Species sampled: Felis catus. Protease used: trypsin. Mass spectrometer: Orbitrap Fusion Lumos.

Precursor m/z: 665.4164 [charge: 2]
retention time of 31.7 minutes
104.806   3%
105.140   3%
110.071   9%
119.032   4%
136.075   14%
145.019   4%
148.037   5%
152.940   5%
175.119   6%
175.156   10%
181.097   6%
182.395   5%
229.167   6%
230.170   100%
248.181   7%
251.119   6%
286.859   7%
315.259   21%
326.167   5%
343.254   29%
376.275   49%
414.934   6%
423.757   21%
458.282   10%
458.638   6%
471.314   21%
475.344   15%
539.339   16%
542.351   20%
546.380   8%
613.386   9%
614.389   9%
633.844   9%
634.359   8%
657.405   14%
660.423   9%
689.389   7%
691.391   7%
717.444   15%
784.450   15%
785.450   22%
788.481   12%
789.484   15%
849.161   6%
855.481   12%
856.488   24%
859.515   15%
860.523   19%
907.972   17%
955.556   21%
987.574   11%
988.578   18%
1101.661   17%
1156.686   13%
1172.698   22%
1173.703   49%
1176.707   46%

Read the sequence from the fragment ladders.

The precursor sits at m/z 665.4164 with charge 2+, so the neutral mass is 1328.818 Da.

y series, read from the C-terminus, beginning at water plus a proton (19.018):
y1 376.275: +357.257 = K(+229.16)
y2 475.344: +99.069 = V
y3 546.380: +71.036 = A
y4 660.423: +114.043 = N
y5 717.444: +57.021 = G
y6 788.481: +71.037 = A
y7 859.515: +71.034 = A
y8 987.574: +128.059 = Q
Whole peptide (MH+) minus the last y ion: 342.25 = L/I with the terminal +229.16

Take a proton (1.007) as the start and read the b series from the N-terminus:
b1 343.254: +342.247 = L/I with the terminal +229.16
b2 471.314: +128.060 = Q
b3 542.351: +71.037 = A
b4 613.386: +71.035 = A
b6 784.450: +171.064 = possibly G + N
b7 855.481: +71.031 = A
(MH+ - H2O) less the final b ion: 456.33 = possibly K(+229.16) + V

Matched to [TMT6plex]-LQAAGNAVK[TMT6plex], 1328.818 Da calc. The ladders do not distinguish L from I.

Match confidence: 99%
What each peak is:
whole tag	230.170
y1	376.275
b1	343.254
b2	471.314
a1	315.259
b3	542.351
b6	784.450
y2	475.344
y7	859.515
y5	717.444
b7	855.481
y6	788.481
y8	987.574
y4	660.423
b4	613.386
y3	546.380